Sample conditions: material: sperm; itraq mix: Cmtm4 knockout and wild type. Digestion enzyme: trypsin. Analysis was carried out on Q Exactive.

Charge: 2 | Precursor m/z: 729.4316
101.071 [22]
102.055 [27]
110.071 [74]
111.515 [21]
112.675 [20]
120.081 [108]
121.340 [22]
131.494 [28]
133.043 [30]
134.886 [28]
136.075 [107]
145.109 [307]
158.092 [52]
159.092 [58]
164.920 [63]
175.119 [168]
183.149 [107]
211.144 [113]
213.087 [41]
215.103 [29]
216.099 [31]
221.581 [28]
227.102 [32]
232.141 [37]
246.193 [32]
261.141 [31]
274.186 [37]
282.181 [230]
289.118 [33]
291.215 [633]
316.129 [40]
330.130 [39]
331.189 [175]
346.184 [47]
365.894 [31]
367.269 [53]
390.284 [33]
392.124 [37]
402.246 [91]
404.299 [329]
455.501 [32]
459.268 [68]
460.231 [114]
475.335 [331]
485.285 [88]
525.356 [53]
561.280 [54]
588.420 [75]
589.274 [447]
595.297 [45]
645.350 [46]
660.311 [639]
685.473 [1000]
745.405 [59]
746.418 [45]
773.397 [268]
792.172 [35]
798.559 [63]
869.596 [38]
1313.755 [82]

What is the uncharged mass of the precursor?
The m/z less the proton mass (1.00728), all multiplied by 2, is 1456.849 Da.

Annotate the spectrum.
* 291.215 = y1
* 404.299 = y2
* 475.335 = y3
* 588.420 = y4
* 685.473 = y5
* 798.559 = y6
* 869.596 = y7
* 331.189 = b1
* 460.231 = b2
* 589.274 = b3
* 660.311 = b4
* 773.397 = b5
* 274.186 = y1-17
* 561.280 = a3
* 745.405 = a5
* 183.149 = internal IP-28
* 211.144 = internal IP
* 282.181 = internal AIP
* 330.130 = internal EEA
* 102.055 = immonium E
* 159.092 = immonium W
* 145.109 = tag ion

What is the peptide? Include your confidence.
* (+144.10)-WEEAIPLALK(+144.10) (0.99)